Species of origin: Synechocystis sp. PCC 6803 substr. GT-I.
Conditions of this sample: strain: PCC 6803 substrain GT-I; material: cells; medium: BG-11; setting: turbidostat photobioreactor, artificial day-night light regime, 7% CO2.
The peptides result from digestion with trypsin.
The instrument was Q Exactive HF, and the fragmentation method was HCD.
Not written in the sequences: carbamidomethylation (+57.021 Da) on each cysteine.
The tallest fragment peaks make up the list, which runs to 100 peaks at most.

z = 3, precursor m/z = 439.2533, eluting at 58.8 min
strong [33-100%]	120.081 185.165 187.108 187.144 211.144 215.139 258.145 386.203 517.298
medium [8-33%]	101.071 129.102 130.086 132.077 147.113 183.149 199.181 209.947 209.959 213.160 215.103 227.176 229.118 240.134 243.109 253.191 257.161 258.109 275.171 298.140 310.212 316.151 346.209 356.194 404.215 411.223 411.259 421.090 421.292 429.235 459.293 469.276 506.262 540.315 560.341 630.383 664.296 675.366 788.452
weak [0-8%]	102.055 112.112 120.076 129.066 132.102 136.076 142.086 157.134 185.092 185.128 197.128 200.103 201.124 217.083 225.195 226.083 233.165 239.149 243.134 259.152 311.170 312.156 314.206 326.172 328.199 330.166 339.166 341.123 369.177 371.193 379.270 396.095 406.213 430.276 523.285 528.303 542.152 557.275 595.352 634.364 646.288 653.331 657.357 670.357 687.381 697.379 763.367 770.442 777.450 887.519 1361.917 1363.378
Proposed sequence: DVTLVLDTLAQK [firm, 99%]
Modified residues: none
Precursor mass error: -1.1 ppm
Matched intensity: 32%
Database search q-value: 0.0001
Organism: Synechocystis sp.
Fragment matches:
ion	m/z
y1+	147.113
y2+	275.171
y3+	346.209
y4+	459.293
y5+	560.341
y6+	675.366
y7+	788.452
y8+	887.519
b2+	215.103
b3+	316.151
b4+	429.235
b5+	528.303
y1-H2O+	129.102
y1-NH3+	130.086
y2-H2O+	257.161
y2-NH3+	258.145
y3-H2O+	328.199
y6-H2O+	657.357
y7-H2O+	770.442
b3-H2O+	298.140
b4-H2O+	411.223
a2+	187.108
internal LDT-H2O	312.156
internal VTL	314.206
internal LDT	330.166
imm(Q)	101.071